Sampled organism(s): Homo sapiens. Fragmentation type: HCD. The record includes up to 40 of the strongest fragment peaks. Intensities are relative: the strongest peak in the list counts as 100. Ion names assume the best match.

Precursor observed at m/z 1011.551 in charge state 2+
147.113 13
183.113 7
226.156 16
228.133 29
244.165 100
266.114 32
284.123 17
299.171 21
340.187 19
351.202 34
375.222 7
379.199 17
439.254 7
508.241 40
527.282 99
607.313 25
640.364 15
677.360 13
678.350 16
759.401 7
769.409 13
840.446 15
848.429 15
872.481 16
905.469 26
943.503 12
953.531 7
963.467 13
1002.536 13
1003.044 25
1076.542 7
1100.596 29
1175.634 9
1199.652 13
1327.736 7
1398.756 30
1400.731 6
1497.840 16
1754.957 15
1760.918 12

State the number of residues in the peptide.
The peptide is 19 residues long.

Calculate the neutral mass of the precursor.
Evaluating 2 × (m/z − 1.00728) gives 2021.087 Da.

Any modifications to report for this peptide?
No, none to report.

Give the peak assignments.
y1 147.113
y2 244.165
y5 527.282
y6 640.364
y7 769.409
y8 840.446
y9 953.531
y10 1100.596
y11 1199.652
y12 1327.736
y13 1398.756
y14 1497.840
y2-H2O 226.156
b3-NH3 266.114
b4-NH3 379.199
b5-NH3 508.241
b6-NH3 607.313
b7-H2O 677.360
b7-NH3 678.350
b9-NH3 905.469
b17-H2O 1760.918
precursor-H2O 2+ 1002.536
precursor-NH3 2+ 1003.044
QV internal 228.133
PAD internal 284.123
VAQ internal 299.171
PLE internal 340.187
PLEV internal 439.254

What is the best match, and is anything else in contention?
QGPLEVAQVFLAEIPADPK (0.99)

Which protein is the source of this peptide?
Dedicator of cytokinesis protein 8 (DOCK8, Q8NF50), residues 1987 to 2005.

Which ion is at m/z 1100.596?
The m/z 1100.596 peak is y10, meaning the last 10 residues (FLAEIPADPK), charge 1+.

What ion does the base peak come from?
Ion y2 is the peak at m/z 244.165: the last 2 residues (PK), charge 1+.

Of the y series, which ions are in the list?
y1, y2, y5, y6, y7, y8, y9, y10, y11, y12, y13 and y14.